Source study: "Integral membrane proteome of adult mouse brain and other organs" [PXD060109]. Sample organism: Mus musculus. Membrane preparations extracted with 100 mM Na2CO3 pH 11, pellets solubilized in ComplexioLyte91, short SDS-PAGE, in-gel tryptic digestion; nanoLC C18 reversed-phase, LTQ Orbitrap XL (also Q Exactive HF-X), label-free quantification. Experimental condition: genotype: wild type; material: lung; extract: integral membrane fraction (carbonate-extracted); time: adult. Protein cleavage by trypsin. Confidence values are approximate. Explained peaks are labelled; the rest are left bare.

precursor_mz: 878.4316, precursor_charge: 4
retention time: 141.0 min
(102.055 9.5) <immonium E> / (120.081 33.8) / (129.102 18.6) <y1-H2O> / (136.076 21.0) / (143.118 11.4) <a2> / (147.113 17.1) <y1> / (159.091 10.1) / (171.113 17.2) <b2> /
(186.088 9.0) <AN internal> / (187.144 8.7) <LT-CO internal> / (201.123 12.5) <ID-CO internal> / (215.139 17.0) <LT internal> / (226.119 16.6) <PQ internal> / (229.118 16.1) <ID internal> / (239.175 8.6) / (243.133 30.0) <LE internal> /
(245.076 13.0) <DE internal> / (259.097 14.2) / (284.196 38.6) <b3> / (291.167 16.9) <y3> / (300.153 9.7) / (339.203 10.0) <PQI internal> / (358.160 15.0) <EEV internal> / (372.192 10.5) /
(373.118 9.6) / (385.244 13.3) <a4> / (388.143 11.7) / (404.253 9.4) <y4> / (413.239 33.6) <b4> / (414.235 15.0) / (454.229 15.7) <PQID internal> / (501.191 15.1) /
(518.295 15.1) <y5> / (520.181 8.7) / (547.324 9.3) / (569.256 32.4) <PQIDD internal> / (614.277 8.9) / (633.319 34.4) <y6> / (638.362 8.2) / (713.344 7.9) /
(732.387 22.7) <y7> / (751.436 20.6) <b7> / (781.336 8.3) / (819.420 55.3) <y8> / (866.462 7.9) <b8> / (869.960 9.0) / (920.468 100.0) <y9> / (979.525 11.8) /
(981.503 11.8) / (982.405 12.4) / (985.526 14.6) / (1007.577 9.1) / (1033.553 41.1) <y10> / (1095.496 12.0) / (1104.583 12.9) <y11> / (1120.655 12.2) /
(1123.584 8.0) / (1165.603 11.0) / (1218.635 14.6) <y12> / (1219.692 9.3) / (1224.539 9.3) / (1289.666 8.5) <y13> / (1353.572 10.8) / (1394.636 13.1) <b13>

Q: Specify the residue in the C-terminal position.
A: K, lysine.

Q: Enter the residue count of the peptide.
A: 33 residues long.

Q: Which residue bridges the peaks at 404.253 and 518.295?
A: The peaks are 114.042 apart, matching asparagine (N) with residue mass 114.043.

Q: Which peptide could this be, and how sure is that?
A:
- GLLEPQIDDPDSNLEEVIDEANALTSVDNLGSK: very strong, 99%

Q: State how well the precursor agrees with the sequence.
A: The theoretical value, m/z 878.4297, yields a relative error of +2.2 ppm.

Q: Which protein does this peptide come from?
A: Endonuclease domain-containing 1 protein (Endod1, Q8C522), residues 95 to 127.

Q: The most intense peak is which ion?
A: The identity of the m/z 920.468 peak is y9: the last 9 residues (TSVDNLGSK), charge 1+.

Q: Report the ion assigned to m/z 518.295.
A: m/z 518.295 represents y5, namely the last 5 residues (NLGSK), charge 1+.